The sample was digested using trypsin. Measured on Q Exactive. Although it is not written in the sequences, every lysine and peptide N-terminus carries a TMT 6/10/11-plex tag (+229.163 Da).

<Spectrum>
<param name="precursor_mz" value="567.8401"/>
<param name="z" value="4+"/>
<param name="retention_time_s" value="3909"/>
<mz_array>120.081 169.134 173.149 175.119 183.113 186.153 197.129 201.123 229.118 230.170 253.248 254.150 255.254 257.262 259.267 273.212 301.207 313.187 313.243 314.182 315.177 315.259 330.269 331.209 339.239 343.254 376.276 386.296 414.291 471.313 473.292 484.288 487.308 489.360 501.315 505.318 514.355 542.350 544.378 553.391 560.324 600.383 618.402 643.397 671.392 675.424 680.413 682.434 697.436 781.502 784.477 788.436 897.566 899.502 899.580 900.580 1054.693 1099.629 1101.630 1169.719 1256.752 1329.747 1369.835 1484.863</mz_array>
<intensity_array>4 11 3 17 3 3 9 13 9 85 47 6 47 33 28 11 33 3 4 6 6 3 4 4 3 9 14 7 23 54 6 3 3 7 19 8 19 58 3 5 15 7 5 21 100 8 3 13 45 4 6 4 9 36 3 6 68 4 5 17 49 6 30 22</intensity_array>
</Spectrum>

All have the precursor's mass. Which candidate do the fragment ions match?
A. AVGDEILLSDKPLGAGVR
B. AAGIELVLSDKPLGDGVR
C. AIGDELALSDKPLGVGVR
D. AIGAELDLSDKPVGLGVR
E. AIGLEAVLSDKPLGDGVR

Choice D, AIGAELDLSDKPVGLGVR. In terms of matched b and y ions, the counts are 4 for A, 7 for B, 14 for C, 18 for D and 8 for E.

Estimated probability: 0.99
Fragment annotation:
m/z 175.119: y1 +R
m/z 331.209: y3 +GV
m/z 501.315: y5 +GL
m/z 600.383: y6 +V
m/z 697.436: y7 +P
m/z 1054.693: y8 +K
m/z 1169.719: y9 +D
m/z 1256.752: y10 +S
m/z 1369.835: y11 +L
m/z 1484.863: y12 +D
m/z 301.207: b1 +A
m/z 414.291: b2 +I
m/z 471.313: b3 +G
m/z 542.350: b4 +A
m/z 671.392: b5 +E
m/z 784.477: b6 +L
m/z 899.502: b7 +D
m/z 1099.629: b9 +LS
m/z 314.182: y3-NH3
m/z 484.288: y5-NH3
m/z 680.413: y7-NH3
m/z 273.212: a1
m/z 386.296: a2
m/z 514.355: a4
m/z 643.397: a5
m/z 169.134: PV-CO internal
m/z 183.113: LS-H2O internal
m/z 197.129: PV internal
m/z 201.123: LS internal
m/z 229.118: LD internal
m/z 254.150: PVG internal
m/z 473.292: DK internal
m/z 560.324: SDK internal
m/z 230.170: tag ion